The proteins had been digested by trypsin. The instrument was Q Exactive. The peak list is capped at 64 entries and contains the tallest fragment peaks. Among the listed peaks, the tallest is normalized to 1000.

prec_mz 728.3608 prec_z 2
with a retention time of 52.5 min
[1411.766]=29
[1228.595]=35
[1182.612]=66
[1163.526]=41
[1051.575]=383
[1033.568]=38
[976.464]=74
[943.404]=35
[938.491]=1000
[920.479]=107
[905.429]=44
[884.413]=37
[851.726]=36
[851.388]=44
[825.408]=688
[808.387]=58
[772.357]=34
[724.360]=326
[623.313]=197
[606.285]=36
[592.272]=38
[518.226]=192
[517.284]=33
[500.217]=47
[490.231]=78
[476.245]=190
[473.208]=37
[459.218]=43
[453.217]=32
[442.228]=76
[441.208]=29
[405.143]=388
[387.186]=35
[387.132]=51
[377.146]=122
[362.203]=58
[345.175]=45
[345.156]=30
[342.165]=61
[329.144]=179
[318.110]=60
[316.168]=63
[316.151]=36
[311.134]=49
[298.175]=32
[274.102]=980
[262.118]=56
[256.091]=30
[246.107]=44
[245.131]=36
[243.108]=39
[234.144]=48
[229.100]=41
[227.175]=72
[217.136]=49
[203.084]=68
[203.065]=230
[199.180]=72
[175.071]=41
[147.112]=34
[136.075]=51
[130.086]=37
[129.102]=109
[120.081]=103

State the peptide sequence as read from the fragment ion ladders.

The precursor m/z of 728.3608 at charge 2+ translates to a neutral mass of 1454.707 Da.

y series, read from the C-terminus, starting from water plus a proton (19.018):
y1 147.112: +128.094 = K
y2 234.144: +87.032 = S
y3 362.203: +128.059 = Q
y4 476.245: +114.042 = N
y5 623.313: +147.068 = F
y6 724.360: +101.047 = T
y7 825.408: +101.048 = T
y8 938.491: +113.083 = L/I
y9 1051.575: +113.084 = L/I
y10 1182.612: +131.037 = M
From the last y ion to the intact peptide (MH+): 273.10 = possibly S + W (order not shown)

We read the b series from the N-terminus, starting from a proton (1.007):
b2 203.065: +202.058 = possibly A + M, or C + V, or D + S (order not shown)
b3 274.102: +71.037 = A
b4 405.143: +131.041 = M
b5 518.226: +113.083 = L/I

These steps get as far as [gap 202.058]AMLLTTFNQSK, leaving the gaps open. Read L as L or I.

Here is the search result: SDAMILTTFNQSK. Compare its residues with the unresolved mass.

202.058 Da is SD, whose residues add up to 202.059.
Peptide mass: 1454.708 Da (calculated).

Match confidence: firm, 99%
Marked peaks: 938.491 y8+, 274.102 b3+, 825.408 y7+, 405.143 b4+, 1051.575 y9+, 724.360 y6+, 203.065 b2+, 623.313 y5+, 518.226 b5+, 476.245 y4+, 377.146 a4+, 129.102 y1-H2O+, 920.479 y8-H2O+, 120.081 Imm-F, 490.231 a5+, 199.180 internal IL-CO, 227.175 internal IL, 203.084 internal AM, 1182.612 y10+, 316.168 internal AMI, 318.110 internal DAM, 808.387 y7-NH3+, 362.203 y3+, 262.118 internal FN, 387.132 b4-H2O+, 217.136 internal MI-CO, 234.144 y2+, 500.217 b5-H2O+, 345.175 y3-NH3+, 246.107 a3+, 459.218 y4-NH3+, 175.071 a2+, 243.108 internal NQ, 1033.568 y9-H2O+, 130.086 y1-NH3+, 606.285 y5-NH3+, 245.131 internal MI, 147.112 y1+, 517.284 y9-H2O++, 256.091 b3-H2O+